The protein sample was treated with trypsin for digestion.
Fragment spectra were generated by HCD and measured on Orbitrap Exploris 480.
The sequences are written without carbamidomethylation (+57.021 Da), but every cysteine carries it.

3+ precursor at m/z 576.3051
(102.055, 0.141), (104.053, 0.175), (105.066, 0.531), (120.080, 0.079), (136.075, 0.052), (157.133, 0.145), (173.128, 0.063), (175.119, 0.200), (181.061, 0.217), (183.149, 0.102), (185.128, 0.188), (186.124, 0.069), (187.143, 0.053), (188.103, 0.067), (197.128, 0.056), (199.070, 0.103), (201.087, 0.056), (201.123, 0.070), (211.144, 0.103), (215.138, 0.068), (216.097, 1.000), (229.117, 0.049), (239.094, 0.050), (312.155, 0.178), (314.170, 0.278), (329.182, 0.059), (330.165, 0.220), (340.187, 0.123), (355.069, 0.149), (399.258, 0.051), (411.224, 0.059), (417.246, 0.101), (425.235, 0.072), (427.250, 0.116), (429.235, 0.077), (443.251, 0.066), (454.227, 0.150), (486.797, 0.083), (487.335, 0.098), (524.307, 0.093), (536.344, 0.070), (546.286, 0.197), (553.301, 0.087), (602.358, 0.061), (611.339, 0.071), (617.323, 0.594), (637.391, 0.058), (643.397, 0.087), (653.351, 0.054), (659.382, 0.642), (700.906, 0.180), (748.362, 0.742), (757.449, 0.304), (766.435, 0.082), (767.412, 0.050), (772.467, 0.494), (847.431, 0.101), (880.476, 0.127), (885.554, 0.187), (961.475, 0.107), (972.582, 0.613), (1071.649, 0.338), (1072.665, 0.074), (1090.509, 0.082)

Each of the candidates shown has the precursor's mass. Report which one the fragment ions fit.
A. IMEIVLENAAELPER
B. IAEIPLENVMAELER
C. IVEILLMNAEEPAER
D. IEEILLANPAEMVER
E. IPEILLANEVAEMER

Choose B, IAEIPLENVMAELER. b and y ions matched: 1 for A, 15 for B, 2 for C, 1 for D and 3 for E.

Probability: 99%
Ions assigned: 102.055 -> imm. E, 104.053 -> imm. M, 157.133 -> a2, 175.119 -> y1, 185.128 -> b2, 314.170 -> b3, 340.187 -> internal EIP, 399.258 -> a4, 411.224 -> internal AEIP, 417.246 -> y3, 427.250 -> b4, 454.227 -> internal PLEN, 524.307 -> b5, 546.286 -> y4, 617.323 -> y5, 637.391 -> b6, 748.362 -> y6, 766.435 -> b7, 847.431 -> y7, 880.476 -> b8, 961.475 -> y8, 1090.509 -> y9
Another precursor seems to contribute: SQIDTIVSILGDALKR/3 at m/z 577.00, with 216.097 -> b2, 329.182 -> b3, 487.335 -> y4, 602.358 -> y5, 659.382 -> y6, 772.467 -> y7, 885.554 -> y8, 972.582 -> y9, 1071.649 -> y10